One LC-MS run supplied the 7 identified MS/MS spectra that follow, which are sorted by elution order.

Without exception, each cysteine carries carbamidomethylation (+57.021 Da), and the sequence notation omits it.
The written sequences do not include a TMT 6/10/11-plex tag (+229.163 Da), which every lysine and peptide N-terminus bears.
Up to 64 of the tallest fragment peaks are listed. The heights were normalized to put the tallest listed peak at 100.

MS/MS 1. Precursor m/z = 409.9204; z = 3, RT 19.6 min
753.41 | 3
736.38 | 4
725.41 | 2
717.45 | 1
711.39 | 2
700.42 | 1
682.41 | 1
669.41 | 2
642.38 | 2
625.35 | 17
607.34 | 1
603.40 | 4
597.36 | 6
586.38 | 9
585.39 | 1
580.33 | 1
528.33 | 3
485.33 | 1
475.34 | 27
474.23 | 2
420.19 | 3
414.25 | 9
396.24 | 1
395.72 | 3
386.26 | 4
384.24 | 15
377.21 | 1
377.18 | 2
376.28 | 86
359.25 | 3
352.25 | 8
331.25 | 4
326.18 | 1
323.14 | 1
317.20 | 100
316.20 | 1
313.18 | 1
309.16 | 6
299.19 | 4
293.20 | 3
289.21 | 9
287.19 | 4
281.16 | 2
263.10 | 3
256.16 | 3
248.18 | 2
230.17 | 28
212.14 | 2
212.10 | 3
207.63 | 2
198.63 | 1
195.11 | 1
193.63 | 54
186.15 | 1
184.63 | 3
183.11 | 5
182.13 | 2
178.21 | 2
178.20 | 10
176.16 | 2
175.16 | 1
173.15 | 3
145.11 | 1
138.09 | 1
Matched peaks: 376.28 (y1 +K) | 475.34 (y2 +V) | 603.40 (y3 +Q) | 717.45 (y4 +N) | 317.20 (b1 +S) | 414.25 (b2 +P) | 625.35 (b4 +PN) | 753.41 (b5 +Q) | 359.25 (y1-17) | 585.39 (y3-18) | 586.38 (y3-17) | 700.42 (y4-17) | 396.24 (b2-18) | 607.34 (b4-18) | 736.38 (b5-17) | 289.21 (a1) | 386.26 (a2) | 597.36 (a4) | 725.41 (a5) | 195.11 (internal PP) | 212.10 (internal PN) | 309.16 (internal PPN) | 230.17 (intact tag)
ID: SPPNQVK (99%)
Precursor error: +0.4 ppm
Bonds covered: 6 of 6
Observed mass: 1226.739 Da

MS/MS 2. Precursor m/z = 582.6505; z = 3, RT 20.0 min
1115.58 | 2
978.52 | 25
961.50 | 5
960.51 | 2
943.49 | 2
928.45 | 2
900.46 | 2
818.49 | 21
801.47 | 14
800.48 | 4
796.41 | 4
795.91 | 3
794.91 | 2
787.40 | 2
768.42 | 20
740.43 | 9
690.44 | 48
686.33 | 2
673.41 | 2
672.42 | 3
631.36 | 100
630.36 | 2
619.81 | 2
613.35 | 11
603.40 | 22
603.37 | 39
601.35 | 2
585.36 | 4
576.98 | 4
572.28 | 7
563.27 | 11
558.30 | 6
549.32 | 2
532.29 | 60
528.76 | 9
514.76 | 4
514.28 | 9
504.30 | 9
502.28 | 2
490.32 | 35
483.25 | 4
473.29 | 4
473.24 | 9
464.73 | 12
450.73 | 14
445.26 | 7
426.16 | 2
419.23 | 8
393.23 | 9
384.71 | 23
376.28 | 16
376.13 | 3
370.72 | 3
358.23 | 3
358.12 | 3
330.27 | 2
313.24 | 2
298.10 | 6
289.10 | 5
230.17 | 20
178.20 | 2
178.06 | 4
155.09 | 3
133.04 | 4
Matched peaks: 376.28 (y1 +K) | 490.32 (y2 +N) | 603.40 (y3 +L) | 690.44 (y4 +S) | 818.49 (y5 +Q) | 978.52 (y6 +C) | 1115.58 (y7 +H) | 558.30 (y7^2) | 358.23 (b2 +GA) | 445.26 (b3 +S) | 532.29 (b4 +S) | 631.36 (b5 +V) | 768.42 (b6 +H) | 384.71 (b6^2) | 928.45 (b7 +C) | 464.73 (b7^2) | 528.76 (b8^2 +Q) | 572.28 (b9^2 +S) | 473.29 (y2-17) | 672.42 (y4-18) | 673.41 (y4-17) | 800.48 (y5-18) | 801.47 (y5-17) | 960.51 (y6-18) | 961.50 (y6-17) | 514.28 (b4-18) | 613.35 (b5-18) | 563.27 (b9-18^2) | 619.81 (b10-18^2) | 504.30 (a4) | 603.37 (a5) | 740.43 (a6) | 900.46 (a7) | 576.98 (precursor-17^3) | 289.10 (internal CQ) | 298.10 (internal HC) | 358.12 (internal CQS-18) | 376.13 (internal CQS) | 426.16 (internal HCQ) | 133.04 (Imm-C(cam)) | 230.17 (intact tag)
ID: GASSVHCQSLNK (99%)
Precursor error: +0.0 ppm
Bonds covered: 10 of 11
Observed mass: 1744.930 Da

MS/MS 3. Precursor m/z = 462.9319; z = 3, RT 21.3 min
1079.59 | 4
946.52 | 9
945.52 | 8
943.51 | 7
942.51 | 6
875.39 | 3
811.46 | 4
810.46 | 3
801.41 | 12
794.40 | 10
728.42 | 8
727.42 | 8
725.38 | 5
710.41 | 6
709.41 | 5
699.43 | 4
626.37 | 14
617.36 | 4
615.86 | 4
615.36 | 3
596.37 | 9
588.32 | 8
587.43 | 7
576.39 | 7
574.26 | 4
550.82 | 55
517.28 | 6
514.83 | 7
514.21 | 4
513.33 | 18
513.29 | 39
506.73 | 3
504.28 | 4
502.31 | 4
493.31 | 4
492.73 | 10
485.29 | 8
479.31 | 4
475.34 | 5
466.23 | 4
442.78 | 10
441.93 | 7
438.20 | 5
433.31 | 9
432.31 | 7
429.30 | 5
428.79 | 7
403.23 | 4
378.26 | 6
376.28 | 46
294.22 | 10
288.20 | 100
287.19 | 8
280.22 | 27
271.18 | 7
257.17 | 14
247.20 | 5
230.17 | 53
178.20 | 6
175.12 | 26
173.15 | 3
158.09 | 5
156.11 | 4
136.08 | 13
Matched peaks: 376.28 (y1 +K) | 513.33 (y2 +H) | 257.17 (y2^2) | 287.19 (b1 +G) | 513.29 (b3 +PE) | 626.37 (b4 +L) | 727.42 (b5 +T) | 596.37 (y3-64) | 709.41 (b5-18) | 810.46 (b6-64) | 485.29 (a3) | 699.43 (a5) | 230.17 (intact tag)
ID: GPELTM(ox)HK (99%)
Precursor error: -0.3 ppm
Bonds covered: 6 of 7
Observed mass: 1385.774 Da

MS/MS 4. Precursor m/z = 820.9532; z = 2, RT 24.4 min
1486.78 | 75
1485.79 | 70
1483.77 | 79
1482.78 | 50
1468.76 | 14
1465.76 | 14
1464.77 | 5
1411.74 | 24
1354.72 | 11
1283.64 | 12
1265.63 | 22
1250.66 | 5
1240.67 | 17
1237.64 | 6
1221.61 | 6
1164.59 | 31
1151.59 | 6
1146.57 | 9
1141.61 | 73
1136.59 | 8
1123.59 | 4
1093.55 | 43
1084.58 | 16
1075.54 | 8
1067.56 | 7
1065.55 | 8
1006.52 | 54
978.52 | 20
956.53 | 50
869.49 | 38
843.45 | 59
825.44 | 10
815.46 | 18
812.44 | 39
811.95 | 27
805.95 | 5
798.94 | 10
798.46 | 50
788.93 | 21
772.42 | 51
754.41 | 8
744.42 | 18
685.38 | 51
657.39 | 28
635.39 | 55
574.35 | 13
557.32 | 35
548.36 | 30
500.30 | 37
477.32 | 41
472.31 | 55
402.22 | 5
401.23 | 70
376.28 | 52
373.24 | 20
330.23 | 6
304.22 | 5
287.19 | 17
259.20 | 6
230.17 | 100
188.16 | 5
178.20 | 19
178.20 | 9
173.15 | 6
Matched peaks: 376.28 (y1 +K) | 477.32 (y2 +T) | 548.36 (y3 +A) | 635.39 (y4 +S) | 798.46 (y5 +Y) | 869.49 (y6 +A) | 956.53 (y7 +S) | 1084.58 (y8 +Q) | 1141.61 (y9 +G) | 1240.67 (y10 +V) | 1354.72 (y11 +N) | 287.19 (b1 +G) | 401.23 (b2 +N) | 500.30 (b3 +V) | 557.32 (b4 +G) | 685.38 (b5 +Q) | 772.42 (b6 +S) | 843.45 (b7 +A) | 1006.52 (b8 +Y) | 1093.55 (b9 +S) | 1164.59 (b10 +A) | 1265.63 (b11 +T) | 1067.56 (y8-17) | 1123.59 (y9-18) | 754.41 (b6-18) | 825.44 (b7-18) | 1075.54 (b9-18) | 1146.57 (b10-18) | 259.20 (a1) | 373.24 (a2) | 472.31 (a3) | 657.39 (a5) | 744.42 (a6) | 815.46 (a7) | 978.52 (a8) | 1065.55 (a9) | 1136.59 (a10) | 1237.64 (a11) | 811.95 (precursor-18^2) | 812.44 (precursor-17^2) | 230.17 (intact tag)
ID: GNVGQSAYSATK (99%)
Precursor error: -1.0 ppm
Bonds covered: 11 of 11
Observed mass: 1639.892 Da

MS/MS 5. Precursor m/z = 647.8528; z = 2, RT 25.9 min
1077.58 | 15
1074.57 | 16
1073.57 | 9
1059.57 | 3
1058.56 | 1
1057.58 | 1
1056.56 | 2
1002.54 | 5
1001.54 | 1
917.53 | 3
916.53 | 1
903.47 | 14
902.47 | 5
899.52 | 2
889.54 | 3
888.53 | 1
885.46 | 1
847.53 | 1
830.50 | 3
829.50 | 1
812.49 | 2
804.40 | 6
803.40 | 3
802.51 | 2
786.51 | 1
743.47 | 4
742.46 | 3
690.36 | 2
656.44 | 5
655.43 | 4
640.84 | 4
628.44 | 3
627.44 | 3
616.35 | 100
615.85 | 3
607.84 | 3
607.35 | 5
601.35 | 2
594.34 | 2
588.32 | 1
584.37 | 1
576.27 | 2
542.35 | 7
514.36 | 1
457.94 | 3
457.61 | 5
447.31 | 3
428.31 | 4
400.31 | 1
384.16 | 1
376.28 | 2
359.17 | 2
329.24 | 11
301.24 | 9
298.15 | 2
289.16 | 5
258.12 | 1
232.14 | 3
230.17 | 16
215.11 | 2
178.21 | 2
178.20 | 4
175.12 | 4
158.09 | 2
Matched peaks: 175.12 (y1 +R) | 232.14 (y2 +G) | 329.24 (b1 +V) | 428.31 (b2 +V) | 542.35 (b3 +N) | 655.43 (b4 +I) | 742.46 (b5 +S) | 829.50 (b6 +S) | 916.53 (b7 +S) | 158.09 (y1-17) | 215.11 (y2-17) | 576.27 (y6-64) | 803.40 (y8-64) | 902.47 (y9-64) | 301.24 (a1) | 400.31 (a2) | 514.36 (a3) | 627.44 (a4) | 888.53 (a7) | 615.85 (precursor-64^2) | 230.17 (intact tag)
ID: VVNISSSM(ox)GR (99%)
Precursor error: -0.3 ppm
Bonds covered: 9 of 9
Observed mass: 1293.691 Da

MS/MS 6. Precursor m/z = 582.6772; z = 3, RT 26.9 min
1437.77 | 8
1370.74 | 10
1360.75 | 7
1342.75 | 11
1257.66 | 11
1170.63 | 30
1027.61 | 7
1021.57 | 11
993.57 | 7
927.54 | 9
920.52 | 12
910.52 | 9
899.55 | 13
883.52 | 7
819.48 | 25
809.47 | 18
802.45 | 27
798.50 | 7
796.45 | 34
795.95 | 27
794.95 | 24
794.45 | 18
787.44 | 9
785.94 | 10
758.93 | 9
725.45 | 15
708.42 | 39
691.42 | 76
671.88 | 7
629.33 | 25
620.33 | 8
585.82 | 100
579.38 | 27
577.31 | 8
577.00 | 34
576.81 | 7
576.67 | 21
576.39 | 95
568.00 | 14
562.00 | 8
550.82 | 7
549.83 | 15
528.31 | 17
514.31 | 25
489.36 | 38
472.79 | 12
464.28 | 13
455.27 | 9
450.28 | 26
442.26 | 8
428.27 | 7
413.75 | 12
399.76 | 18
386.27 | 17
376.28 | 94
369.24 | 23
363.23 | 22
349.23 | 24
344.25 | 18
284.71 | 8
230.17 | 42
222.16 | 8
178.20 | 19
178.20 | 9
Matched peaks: 376.28 (y1 +K) | 489.36 (y2 +L) | 576.39 (y3 +S) | 691.42 (y4 +D) | 819.48 (y5 +Q) | 920.52 (y6 +T) | 1021.57 (y7 +T) | 1360.75 (y10 +PLE) | 386.27 (b1 +R) | 725.45 (b4 +PLE) | 363.23 (b4^2) | 413.75 (b5^2 +T) | 927.54 (b6 +T) | 464.28 (b6^2) | 528.31 (b7^2 +Q) | 1170.63 (b8 +D) | 585.82 (b8^2) | 1257.66 (b9 +S) | 629.33 (b9^2) | 1370.74 (b10 +L) | 802.45 (y5-17) | 1342.75 (y10-18) | 671.88 (y10-18^2) | 579.38 (b3-17) | 708.42 (b4-17) | 809.47 (b5-17) | 910.52 (b6-17) | 455.27 (b6-18^2) | 576.81 (b8-18^2) | 577.31 (b8-17^2) | 620.33 (b9-18^2) | 899.55 (a6) | 576.67 (precursor-18^3) | 577.00 (precursor-17^3) | 230.17 (intact tag)
ID: RPLETTQDSLK (99%)
Precursor error: +0.5 ppm
Bonds covered: 8 of 10
Observed mass: 1745.010 Da

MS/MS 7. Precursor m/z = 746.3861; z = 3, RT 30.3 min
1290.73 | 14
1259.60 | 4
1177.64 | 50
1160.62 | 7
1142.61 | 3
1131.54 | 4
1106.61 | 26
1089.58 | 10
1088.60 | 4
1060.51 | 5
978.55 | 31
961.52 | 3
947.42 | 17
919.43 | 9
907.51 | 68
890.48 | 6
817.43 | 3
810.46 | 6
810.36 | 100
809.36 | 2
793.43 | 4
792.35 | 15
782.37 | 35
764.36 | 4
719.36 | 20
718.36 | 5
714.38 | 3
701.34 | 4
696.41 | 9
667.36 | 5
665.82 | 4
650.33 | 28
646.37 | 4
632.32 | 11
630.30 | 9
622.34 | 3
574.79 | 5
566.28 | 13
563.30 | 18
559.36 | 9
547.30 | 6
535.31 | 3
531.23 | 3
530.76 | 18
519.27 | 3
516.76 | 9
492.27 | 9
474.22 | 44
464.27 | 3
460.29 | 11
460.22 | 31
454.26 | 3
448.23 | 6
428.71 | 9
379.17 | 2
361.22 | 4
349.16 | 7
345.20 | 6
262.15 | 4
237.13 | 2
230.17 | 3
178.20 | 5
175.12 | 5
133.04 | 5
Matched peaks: 175.12 (y1 +R) | 262.15 (y2 +S) | 361.22 (y3 +V) | 460.29 (y4 +V) | 559.36 (y5 +V) | 696.41 (y6 +H) | 810.46 (y7 +N) | 907.51 (y8 +P) | 454.26 (y8^2) | 978.55 (y9 +A) | 1106.61 (y10 +Q) | 1177.64 (y11 +A) | 1290.73 (y12 +L) | 345.20 (b1 +D) | 492.27 (b2 +F) | 563.30 (b3 +A) | 650.33 (b4 +S) | 810.36 (b5 +C) | 947.42 (b6 +H) | 474.22 (b6^2) | 1060.51 (b7 +L) | 530.76 (b7^2) | 1131.54 (b8 +A) | 566.28 (b8^2) | 1259.60 (b9 +Q) | 630.30 (b9^2) | 665.82 (b10^2 +A) | 793.43 (y7-17) | 890.48 (y8-17) | 961.52 (y9-17) | 1088.60 (y10-18) | 1089.58 (y10-17) | 1160.62 (y11-17) | 632.32 (b4-18) | 792.35 (b5-18) | 464.27 (a2) | 535.31 (a3) | 622.34 (a4) | 782.37 (a5) | 919.43 (a6) | 237.13 (internal HV) | 349.16 (internal PNH) | 448.23 (internal PNHV) | 547.30 (internal PNHVV) | 646.37 (internal PNHVVV) | 133.04 (Imm-C(cam)) | 230.17 (intact tag)
ID: DFASCHLAQAPNHVVVSR (99%)
Precursor error: -0.4 ppm
Bonds covered: 17 of 17
Observed mass: 2236.136 Da

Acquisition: Organism(s): Mus musculus. Recorded for this sample: run type: fraction series; material: liver; genotype: Hlcs floxed; time: 24 h fasted; tmt mix: eGFP-injected control and iCre-injected Hlcs liver knockout; fraction: 2. Proteins were subjected to digestion with trypsin. Instrument: Orbitrap Fusion Lumos, HCD.